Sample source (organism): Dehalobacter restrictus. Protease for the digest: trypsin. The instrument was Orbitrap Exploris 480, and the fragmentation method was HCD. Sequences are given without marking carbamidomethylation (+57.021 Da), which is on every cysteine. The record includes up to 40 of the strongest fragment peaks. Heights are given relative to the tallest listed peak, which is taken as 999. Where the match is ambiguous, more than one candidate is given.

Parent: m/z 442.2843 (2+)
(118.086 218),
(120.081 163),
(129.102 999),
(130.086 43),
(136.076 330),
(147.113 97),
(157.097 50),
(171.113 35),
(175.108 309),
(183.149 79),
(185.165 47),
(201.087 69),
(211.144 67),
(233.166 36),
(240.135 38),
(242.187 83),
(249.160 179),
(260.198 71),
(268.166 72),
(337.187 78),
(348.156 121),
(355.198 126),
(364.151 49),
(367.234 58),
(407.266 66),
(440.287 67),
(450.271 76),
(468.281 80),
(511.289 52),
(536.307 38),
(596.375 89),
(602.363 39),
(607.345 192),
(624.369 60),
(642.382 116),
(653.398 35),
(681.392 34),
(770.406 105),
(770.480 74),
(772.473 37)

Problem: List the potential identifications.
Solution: IKPLGSLGV 99%

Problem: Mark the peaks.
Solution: y1 at 118.086 | y2-H2O at 157.097 | y2 at 175.108 | b2 at 242.187 | internal PLG at 268.166 | internal PLGS at 355.198 | internal PLGSL at 468.281 | b6 at 596.375 | y7-H2O at 624.369 | y7 at 642.382 | y8 at 770.480

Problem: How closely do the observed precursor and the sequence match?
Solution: The error is +0.2 ppm, given a calculated m/z of 442.2842.

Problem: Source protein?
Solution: Nicotinate-nucleotide--dimethylbenzimidazole phosphoribosyltransferase (cobT, A0A857DIK5), residues 51 to 59.